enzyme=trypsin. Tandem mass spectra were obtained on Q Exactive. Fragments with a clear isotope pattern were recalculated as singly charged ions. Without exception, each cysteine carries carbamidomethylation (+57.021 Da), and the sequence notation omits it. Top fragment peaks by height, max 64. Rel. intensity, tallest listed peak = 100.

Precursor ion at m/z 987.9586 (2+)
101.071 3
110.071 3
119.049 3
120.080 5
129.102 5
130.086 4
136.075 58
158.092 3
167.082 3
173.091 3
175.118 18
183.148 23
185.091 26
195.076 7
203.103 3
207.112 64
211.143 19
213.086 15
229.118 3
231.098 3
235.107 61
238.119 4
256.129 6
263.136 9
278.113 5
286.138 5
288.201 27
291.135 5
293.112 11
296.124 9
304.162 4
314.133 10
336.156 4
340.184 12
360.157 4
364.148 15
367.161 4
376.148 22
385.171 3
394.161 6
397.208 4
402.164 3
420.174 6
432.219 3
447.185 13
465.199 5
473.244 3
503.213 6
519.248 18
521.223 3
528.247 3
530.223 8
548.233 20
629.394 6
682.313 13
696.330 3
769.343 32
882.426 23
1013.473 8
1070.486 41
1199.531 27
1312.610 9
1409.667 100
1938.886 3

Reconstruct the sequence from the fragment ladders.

The precursor m/z of 987.9586 at charge 2+ translates to a neutral mass of 1973.903 Da.

The y ions, taken from the C-terminus, build up from water plus a proton (19.018):
y1 175.118: +156.100 = R
y2 304.162: +129.044 = a mass that would fit E
y3 432.219: +128.057 = Q
y4 519.248: +87.029 = S
y5 682.313: +163.065 = Y
y6 769.343: +87.030 = S
y7 882.426: +113.083 = L/I
y8 1013.473: +131.047 = M
y9 1070.486: +57.013 = G
y10 1199.531: +129.045 = E
y11 1312.610: +113.079 = L/I
y12 1409.667: +97.057 = P
Subtracting the last y ion from MH+: 565.24 = a stretch of undetermined residues

b series, read from the N-terminus, starting from a proton (1.007):
b2 235.107: +234.100 = a gap (could be A + Y, or F + S, or H + P, in either order)
b3 364.148: +129.041 = E
b4 465.199: +101.051 = T

Across the two ladders, b 465.199 to the complement of y 1409.667: 101.05 = T

What the steps support is {234.100}ETTPLEGMLSYSQ{129.044}R; they leave the rest open. Any L could be I.

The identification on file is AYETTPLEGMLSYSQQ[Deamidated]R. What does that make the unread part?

The gap of 234.100 is AY, calculated 234.100.
The gap of 129.044 is Q[Deamidated], calculated 129.043.
The peptide's calculated mass is 1973.904 Da.

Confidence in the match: probable
Could also be: AYETTPLEGMLSYSQ[Deamidated]QR - unlikely
Marked peaks under the best match:
| m/z | ion |
|---|---|
| 101.07 | imm(Q) |
| 136.08 | imm(Y) |
| 158.09 | y1-NH3+ |
| 175.12 | y1+ |
| 183.15 | int. PL-CO |
| 185.09 | int. TT-H2O |
| 203.10 | int. TT |
| 207.11 | a2+ |
| 211.14 | int. PL |
| 213.09 | int. ET-H2O |
| 231.10 | int. ET |
| 235.11 | b2+ |
| 293.11 | int. YE |
| 304.16 | y2+ |
| 336.16 | a3+ |
| 340.18 | int. PLE |
| 364.15 | b3+ |
| 376.15 | int. YET-H2O |
| 394.16 | int. YET |
| 397.21 | int. PLEG |
| 432.22 | y3+ |
| 447.19 | b4-H2O+ |
| 465.20 | b4+ |
| 519.25 | y4+ |
| 528.25 | int. PLEGM |
| 548.23 | b5-H2O+ |
| 682.31 | y5+ |
| 696.33 | y12-H2O++ |
| 769.34 | y6+ |
| 882.43 | y7+ |
| 1013.47 | y8+ |
| 1070.49 | y9+ |
| 1199.53 | y10+ |
| 1312.61 | y11+ |
| 1409.67 | y12+ |